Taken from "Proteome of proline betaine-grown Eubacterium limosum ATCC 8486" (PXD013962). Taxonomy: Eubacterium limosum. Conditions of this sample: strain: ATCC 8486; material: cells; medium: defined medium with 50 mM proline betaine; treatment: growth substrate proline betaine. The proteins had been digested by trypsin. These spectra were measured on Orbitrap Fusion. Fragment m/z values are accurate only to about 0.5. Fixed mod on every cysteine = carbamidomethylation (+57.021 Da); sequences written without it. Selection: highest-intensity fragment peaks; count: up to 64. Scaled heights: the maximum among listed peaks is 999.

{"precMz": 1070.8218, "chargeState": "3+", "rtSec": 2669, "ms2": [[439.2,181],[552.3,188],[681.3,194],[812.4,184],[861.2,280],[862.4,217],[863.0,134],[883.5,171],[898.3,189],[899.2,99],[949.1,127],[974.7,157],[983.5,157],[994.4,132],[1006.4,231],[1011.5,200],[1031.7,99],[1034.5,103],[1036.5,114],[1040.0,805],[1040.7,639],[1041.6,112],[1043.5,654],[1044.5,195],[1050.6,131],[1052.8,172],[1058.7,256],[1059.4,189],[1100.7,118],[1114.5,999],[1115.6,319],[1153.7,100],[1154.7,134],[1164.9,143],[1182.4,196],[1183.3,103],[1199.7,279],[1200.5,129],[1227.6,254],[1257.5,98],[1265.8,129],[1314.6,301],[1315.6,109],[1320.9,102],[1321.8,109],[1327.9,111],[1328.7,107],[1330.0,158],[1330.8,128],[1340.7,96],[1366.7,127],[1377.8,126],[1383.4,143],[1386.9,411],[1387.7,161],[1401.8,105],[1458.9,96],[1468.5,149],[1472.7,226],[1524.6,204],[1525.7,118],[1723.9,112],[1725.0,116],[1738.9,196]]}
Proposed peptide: ANFLCNQYGMDPITLGSTIACAMELYEK
Match probability: 0.99
Also possible: none close
Monoisotopic mass: 3209.4542 Da
Share of listed intensity explained: 68%
Bond coverage: 18 of 27
Peak identities:
- 439.2: y3
- 552.3: y4
- 681.3: y5
- 812.4: y6
- 861.2: b15-H2O^2
- 883.5: y7
- 898.3: b16^2
- 949.1: y17^2
- 983.5: a8 or b18-H2O^2
- 994.4: b8-NH3
- 1006.4: y18^2
- 1011.5: b8
- 1040.0: b19-H2O^2
- 1043.5: y8
- 1044.5: y8 iso1
- 1100.7: y20^2
- 1114.5: y9
- 1115.6: y9 iso1
- 1164.9: b21^2
- 1182.4: y21^2
- 1199.7: b10
- 1200.5: b10 iso1
- 1227.6: y10
- 1265.8: b23^2
- 1314.6: b11
- 1315.6: b11 iso1
- 1328.7: y11
- 1330.0: b24^2
- 1377.8: b25-H2O^2
- 1383.4: y24^2
- 1386.9: b25^2
- 1468.5: b26^2
- 1472.7: y13
- 1524.6: b13
- 1525.7: b13 iso1
- 1738.9: b15